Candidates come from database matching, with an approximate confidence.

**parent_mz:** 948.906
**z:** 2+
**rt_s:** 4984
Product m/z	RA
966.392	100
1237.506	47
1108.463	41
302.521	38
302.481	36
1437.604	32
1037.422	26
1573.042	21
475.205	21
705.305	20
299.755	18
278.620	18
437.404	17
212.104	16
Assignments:
966.392,y8
1037.422,y9
1108.463,y10
1237.506,y11
1437.604,y13
Sequences that fit:
1. MAADASLEAAPC(+119.00)WTGAGR, 0.35
2. something unlisted, 0.65

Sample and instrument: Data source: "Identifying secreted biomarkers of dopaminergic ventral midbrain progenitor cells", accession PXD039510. Sample from Homo sapiens. The sample: method: label-free LC-MS/MS, Q Exactive HF-X. The digesting enzyme was trypsin. Fragmentation = HCD.